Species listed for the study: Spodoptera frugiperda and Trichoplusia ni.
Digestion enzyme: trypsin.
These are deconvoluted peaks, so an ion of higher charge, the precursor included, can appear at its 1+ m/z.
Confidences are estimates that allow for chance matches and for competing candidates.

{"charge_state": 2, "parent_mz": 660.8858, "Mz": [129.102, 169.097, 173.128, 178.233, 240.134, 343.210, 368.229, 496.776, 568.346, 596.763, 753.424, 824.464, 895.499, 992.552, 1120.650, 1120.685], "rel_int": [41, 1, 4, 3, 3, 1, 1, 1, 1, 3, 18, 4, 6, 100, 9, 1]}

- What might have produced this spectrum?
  {"SLKPAAPLAEAPR": "firm"}

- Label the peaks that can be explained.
  343.210 y3 | 753.424 y7 | 824.464 y8 | 895.499 y9 | 992.552 y10 | 496.776 y10++ | 1120.650 y11 | 568.346 b6 | 173.128 a2 | 169.097 internal-PA | 240.134 internal-PAA | 368.229 internal-KPAA

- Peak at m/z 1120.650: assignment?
  The annotation at m/z 1120.650 is y11, which stands for the last 11 residues (KPAAPLAEAPR), charge 1+.

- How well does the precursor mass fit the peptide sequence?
  The error is +0.7 ppm relative to the theoretical m/z of 660.8853.